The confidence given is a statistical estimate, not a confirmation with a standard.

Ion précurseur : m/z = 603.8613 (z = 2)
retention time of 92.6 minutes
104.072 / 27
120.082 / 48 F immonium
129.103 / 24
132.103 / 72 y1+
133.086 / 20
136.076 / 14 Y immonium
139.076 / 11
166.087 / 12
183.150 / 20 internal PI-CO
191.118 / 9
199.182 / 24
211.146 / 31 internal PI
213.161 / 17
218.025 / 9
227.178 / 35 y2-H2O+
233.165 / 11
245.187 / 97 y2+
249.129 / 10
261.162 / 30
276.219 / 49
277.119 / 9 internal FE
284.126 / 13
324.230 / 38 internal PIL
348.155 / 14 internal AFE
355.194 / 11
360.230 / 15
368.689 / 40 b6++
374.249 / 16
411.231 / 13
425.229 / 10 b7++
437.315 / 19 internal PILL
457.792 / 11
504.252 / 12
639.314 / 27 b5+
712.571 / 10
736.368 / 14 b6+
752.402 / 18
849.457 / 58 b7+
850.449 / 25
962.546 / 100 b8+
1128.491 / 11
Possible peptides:
1. YKAFEPILLL (prob. 0.98)
Modified residues: none; Theoretical neutral mass: 1205.7060 Da; Error: +1.7 ppm; Share of listed intensity explained: 61%; Bond coverage: 5 of 9; Specificity: one end was not made by the enzyme; Order not shown by the fragments: Y1-E5

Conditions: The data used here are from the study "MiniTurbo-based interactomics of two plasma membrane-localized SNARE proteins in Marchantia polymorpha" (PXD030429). Sample organism: Marchantia polymorpha. The study sets up miniTurbo-based proximity biotin labelling in the liverwort Marchantia polymorpha, using the plasma membrane SNARE proteins MpSYP12A and MpSYP13B as baits. Streptavidin pulldowns are compared with a Myc co-immunoprecipitation approach to identify candidate interactors of each SNARE. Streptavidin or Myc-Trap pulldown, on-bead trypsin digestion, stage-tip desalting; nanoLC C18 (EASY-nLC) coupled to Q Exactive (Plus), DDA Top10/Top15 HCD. Digestion protease: trypsin. Recorded with HCD fragmentation (instrument: Q Exactive).